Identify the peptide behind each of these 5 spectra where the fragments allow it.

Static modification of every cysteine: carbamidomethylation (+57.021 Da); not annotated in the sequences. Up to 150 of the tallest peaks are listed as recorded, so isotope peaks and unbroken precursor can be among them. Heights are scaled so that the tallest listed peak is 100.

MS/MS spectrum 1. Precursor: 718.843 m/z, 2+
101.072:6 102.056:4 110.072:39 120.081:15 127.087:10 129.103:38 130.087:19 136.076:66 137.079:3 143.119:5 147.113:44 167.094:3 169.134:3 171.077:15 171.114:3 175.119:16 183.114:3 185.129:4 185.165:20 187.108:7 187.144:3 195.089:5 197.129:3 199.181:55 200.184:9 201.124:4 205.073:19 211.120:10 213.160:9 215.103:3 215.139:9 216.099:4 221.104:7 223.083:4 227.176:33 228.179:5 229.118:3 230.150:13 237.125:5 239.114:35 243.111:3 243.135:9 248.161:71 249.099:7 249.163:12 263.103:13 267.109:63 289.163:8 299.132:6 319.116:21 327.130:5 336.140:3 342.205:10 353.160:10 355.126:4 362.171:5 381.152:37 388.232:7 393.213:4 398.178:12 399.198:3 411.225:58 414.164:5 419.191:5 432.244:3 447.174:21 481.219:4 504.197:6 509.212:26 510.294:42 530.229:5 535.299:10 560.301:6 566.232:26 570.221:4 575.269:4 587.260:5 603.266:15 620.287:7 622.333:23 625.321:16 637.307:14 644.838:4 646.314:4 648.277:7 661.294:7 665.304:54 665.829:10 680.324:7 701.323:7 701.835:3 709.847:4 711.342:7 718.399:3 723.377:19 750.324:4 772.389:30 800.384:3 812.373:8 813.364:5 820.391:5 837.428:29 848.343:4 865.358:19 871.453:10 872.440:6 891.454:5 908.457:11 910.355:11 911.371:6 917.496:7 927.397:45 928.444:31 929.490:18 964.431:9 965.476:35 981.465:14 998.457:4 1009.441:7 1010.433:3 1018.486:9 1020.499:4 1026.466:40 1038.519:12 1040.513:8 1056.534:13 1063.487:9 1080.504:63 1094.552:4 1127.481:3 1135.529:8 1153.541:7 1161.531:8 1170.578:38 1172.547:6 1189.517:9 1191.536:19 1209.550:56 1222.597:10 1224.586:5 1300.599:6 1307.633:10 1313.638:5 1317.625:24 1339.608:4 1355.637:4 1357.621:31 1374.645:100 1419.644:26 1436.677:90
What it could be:
1. T[Formyl]HNQGVFDVYTK	0.50
2. [Formyl]-THNQGVFDVYTK	0.35
Ions assigned under the best match: 1436.677 = precursor | 248.161 = y2 | 136.076 = Imm-Y | 267.109 = b2 | 411.225 = y3 | 665.304 = b6 | 927.397 = b8 | 147.113 = y1 | 510.294 = y4 | 1026.466 = b9 | 110.072 = Imm-H | 1170.578 = y10 | 129.103 = y1-H2O | 381.152 = b3 | 239.114 = a2 | 772.389 = y6 | 509.212 = b4 | 566.232 = b5 | 130.087 = y1-NH3 | 625.321 = y5 | 120.081 = Imm-F | 637.307 = a6 | 1056.534 = y9 | 263.103 = int FD | 230.150 = y2-H2O | 249.163 = y2 M+1 | 398.178 = b7-NH3++ | 1038.519 = y9-H2O | 1307.633 = y11 | 353.160 = a3 | 871.453 = y7 | 812.373 = b7 | 1009.441 = b9-NH3 | 249.099 = b2-H2O | 648.277 = b6-NH3 | 187.108 = int DV-CO | 101.072 = Imm-Q | 362.171 = int VFD | 419.191 = int GVFD | 481.219 = a4 | 709.847 = precursor-H2O++ | 102.056 = a1 | 393.213 = y3-H2O | 399.198 = int NQGV | 137.079 = Imm-Y M+1 | 215.103 = int DV | 243.111 = int NQ

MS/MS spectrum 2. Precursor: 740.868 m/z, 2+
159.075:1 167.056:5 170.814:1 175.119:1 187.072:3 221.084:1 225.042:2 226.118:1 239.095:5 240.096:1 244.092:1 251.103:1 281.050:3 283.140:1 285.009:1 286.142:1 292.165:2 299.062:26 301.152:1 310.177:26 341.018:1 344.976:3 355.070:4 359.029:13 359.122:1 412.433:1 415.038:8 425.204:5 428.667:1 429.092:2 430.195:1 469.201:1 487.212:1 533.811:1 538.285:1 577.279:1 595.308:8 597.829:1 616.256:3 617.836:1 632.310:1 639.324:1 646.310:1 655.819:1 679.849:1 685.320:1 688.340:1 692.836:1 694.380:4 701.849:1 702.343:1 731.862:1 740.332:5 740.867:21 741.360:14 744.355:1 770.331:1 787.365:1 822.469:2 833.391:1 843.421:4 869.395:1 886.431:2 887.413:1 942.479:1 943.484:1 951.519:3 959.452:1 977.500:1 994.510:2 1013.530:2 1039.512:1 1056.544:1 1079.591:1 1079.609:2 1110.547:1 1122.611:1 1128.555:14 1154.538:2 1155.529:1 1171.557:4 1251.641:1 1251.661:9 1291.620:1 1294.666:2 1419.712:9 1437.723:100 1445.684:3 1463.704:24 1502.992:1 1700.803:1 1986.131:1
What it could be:
1. GEGDK[Carbamyl]EKVGIDYK	0.55
2. GEGDKEK[Carbamyl]VGIDYK	0.30
3. something unlisted	0.15
Ions assigned under the best match: 310.177 = y2 | 740.867 = precursor++ | 595.308 = y5 | 425.204 = y3 | 1171.557 = b11 | 694.380 = y6 | 187.072 = b2 | 951.519 = y8 | 1154.538 = b11-NH3 | 1294.666 = y11 | 886.431 = b8 | 292.165 = y2-H2O | 822.469 = y7 | 869.395 = b8-NH3 | 1122.611 = y9 | 359.122 = b4 | 159.075 = a2 | 639.324 = y11-NH3++ | 1039.512 = b10-NH3 | 787.365 = b7 | 244.092 = b3 | 1056.544 = b10 | 538.285 = y4 | 770.331 = b7-NH3 | 286.142 = int GID | 731.862 = precursor-H2O++ | 577.279 = b11-H2O++

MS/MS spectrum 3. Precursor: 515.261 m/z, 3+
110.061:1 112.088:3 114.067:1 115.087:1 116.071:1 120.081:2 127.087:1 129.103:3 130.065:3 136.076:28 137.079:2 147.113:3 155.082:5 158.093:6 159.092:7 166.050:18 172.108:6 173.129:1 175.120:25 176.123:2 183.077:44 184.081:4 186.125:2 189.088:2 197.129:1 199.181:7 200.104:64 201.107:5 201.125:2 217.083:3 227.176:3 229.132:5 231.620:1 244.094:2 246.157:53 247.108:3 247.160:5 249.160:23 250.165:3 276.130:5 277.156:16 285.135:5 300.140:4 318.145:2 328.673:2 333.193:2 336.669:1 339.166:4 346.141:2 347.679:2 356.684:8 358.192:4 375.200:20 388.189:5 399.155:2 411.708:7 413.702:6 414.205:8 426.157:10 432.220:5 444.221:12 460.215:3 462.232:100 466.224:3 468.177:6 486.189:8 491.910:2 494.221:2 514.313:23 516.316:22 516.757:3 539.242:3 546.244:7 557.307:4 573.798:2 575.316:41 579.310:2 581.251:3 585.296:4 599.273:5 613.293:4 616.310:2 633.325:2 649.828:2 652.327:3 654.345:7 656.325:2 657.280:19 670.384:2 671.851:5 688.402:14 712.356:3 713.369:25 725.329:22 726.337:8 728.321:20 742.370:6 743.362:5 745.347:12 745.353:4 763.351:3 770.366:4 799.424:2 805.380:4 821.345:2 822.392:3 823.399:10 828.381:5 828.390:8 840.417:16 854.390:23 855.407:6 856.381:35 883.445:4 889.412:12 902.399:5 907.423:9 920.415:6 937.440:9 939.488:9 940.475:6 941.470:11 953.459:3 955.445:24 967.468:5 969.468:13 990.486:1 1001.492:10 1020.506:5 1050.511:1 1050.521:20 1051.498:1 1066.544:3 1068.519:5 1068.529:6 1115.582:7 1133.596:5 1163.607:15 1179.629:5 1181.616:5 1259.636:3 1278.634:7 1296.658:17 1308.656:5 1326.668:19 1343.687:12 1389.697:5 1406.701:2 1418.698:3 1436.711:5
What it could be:
1. AQYLIDQLLSEAR with an aluminium ion in place of three protons (+23.958 Da); the site is not settled	0.90
Ions assigned: 462.232 = y4 | 200.104 = b2 | 246.157 = y2 | 183.077 = b2-NH3 | 575.316 = y5 | 856.381 = b7 | 136.076 = Imm-Y | 175.120 = y1 | 955.445 = y8 | 249.160 = int YL-CO | 1050.521 = y9-H2O | 728.321 = b6 | 375.200 = y3 | 1326.668 = y11-H2O | 277.156 = int YL | 1163.607 = y10-H2O | 688.402 = y6 | 969.468 = b8 | 444.221 = y4-H2O | 941.470 = a8 | 937.440 = y8-H2O | 828.390 = a7 | 199.181 = int LI-CO | 172.108 = a2 | 1068.529 = y9 | 158.093 = y1-NH3 | 201.107 = b2 M+1 | 247.160 = y2 M+1 | 229.132 = y2-NH3 | 1181.616 = y10 | 557.307 = y5-H2O | 184.081 = b2-NH3 M+1 | 227.176 = int LI | 217.083 = int SE | 250.165 = int YL-CO M+1 | 112.088 = Imm-R-NH3 | 494.221 = int LID[Cation:Al]Q | 346.141 = b3-NH3 | 137.079 = Imm-Y M+1 | 189.088 = int SE-CO | 670.384 = y6-H2O | 176.123 = y1 M+1 | 201.125 = int LS | 173.129 = int LS-CO | 1051.498 = y9-NH3 | 231.620 = y4++

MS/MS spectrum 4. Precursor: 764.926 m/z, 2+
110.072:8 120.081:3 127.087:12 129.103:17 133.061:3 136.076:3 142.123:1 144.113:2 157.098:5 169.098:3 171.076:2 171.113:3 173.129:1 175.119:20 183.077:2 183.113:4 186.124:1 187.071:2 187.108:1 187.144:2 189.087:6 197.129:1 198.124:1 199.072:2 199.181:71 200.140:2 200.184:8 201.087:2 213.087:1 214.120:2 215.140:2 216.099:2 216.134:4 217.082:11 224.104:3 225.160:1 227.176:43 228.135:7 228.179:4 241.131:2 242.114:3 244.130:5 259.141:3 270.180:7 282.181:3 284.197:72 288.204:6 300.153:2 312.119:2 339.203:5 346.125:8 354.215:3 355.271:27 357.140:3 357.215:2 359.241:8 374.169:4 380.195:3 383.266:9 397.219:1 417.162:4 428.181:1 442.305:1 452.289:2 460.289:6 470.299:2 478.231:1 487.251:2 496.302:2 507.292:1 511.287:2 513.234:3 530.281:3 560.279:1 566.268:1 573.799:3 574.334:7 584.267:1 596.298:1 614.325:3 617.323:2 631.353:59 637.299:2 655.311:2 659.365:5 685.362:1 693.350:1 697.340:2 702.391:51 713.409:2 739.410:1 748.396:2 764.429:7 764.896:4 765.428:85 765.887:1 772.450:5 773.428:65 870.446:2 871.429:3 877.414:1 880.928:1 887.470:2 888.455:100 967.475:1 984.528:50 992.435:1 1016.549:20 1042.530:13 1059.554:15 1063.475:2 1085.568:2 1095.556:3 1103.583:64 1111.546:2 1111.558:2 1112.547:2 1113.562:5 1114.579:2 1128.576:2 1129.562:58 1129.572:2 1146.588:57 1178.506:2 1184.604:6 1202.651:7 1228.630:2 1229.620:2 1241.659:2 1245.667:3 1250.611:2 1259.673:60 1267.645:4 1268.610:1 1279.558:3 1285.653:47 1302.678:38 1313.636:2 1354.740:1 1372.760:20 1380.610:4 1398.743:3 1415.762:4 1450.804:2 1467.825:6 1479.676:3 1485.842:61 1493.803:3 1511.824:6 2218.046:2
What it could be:
1. IIGVSK[Carbamyl]DAAGNTALR	0.90
Modified residues: carbamylation on K6; Species: Enterobacter cloacae
Ions assigned: 888.455 = y9 | 284.197 = b3 | 199.181 = a2 | 773.428 = y8 | 631.353 = y6 | 1129.562 = y11-NH3 | 1146.588 = y11 | 702.391 = y7 | 1285.653 = y13-NH3 | 227.176 = b2 | 1302.678 = y13 | 355.271 = a4 | 175.119 = y1 | 129.103 = int GV-CO | 1059.554 = y10 | 1042.530 = y10-NH3 | 383.266 = b4 | 359.241 = y3 | 200.184 = a2 M+1 | 270.180 = int IGV | 574.334 = y5 | 288.204 = y2 | 460.289 = y4 | 244.130 = int GVS | 157.098 = int GV | 228.179 = b2 M+1 | 1415.762 = y14 | 374.169 = int SK[Carbamyl]D | 259.141 = int SK[Carbamyl] | 1398.743 = y14-NH3 | 169.098 = int VS-H2O | 171.113 = int IG | 614.325 = y6-NH3 | 871.429 = y9-NH3 | 573.799 = y11++ | 1245.667 = y12 | 530.281 = y10++ | 1129.572 = y11-H2O M+1 | 1128.576 = y11-H2O | 357.215 = int IGVS | 241.131 = int SK[Carbamyl]-H2O | 216.099 = int NT | 1241.659 = b13 | 1228.630 = y12-NH3 | 470.299 = b5 | 452.289 = b5-H2O | 187.071 = int DA | 870.446 = y9-H2O | 1354.740 = b14 | 685.362 = y7-NH3 | 187.108 = int VS | 442.305 = a5

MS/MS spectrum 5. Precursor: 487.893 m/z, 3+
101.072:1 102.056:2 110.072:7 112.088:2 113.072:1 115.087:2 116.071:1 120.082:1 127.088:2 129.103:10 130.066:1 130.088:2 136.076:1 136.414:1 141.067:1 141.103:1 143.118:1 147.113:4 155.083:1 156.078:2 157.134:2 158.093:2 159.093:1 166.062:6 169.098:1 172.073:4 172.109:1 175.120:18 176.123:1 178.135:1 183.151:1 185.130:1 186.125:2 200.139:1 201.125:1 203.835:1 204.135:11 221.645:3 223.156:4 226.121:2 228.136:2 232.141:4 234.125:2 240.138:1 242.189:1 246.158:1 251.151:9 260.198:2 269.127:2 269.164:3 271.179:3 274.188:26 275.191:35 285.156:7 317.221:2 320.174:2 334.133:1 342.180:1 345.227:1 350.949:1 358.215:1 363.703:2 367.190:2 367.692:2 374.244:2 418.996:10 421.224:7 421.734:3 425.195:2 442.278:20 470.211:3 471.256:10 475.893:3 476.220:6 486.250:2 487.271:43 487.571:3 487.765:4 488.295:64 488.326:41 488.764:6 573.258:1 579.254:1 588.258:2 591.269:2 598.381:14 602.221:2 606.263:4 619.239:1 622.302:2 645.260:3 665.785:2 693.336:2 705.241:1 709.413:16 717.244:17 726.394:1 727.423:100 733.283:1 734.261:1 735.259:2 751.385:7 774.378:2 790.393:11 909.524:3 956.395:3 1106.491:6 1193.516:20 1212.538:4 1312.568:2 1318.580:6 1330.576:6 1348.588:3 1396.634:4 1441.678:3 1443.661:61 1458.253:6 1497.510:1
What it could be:
1. IHSEEDERPIGR, carrying an aluminium ion in place of three protons (+23.958 Da) at an undetermined site	0.90
Species: Enterobacter cloacae
Ions assigned: 727.423 = y6 | 1193.516 = y10-H2O | 442.278 = y4 | 175.120 = y1 | 717.244 = b6-H2O | 709.413 = y6-H2O | 598.381 = y5 | 251.151 = b2 | 110.072 = Imm-H | 1330.576 = y11-H2O | 1106.491 = y9-H2O | 606.263 = y10++ | 1212.538 = b10-H2O | 223.156 = a2 | 232.141 = y2 | 221.645 = y4++ | 421.734 = y7++ | 1348.588 = y11 | 486.250 = y8++ | 102.056 = Imm-E | 112.088 = Imm-R-NH3 | 665.785 = y11-H2O++ | 320.174 = b3-H2O | 158.093 = y1-NH3 | 602.221 = b5-H2O | 735.259 = b6 | 345.227 = y3 | 176.123 = y1 M+1

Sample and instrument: Organism: Enterobacter cloacae. The proteins had been digested by trypsin. Measured on Q Exactive Plus. Charge deconvolution was applied to those fragments whose charge was readable.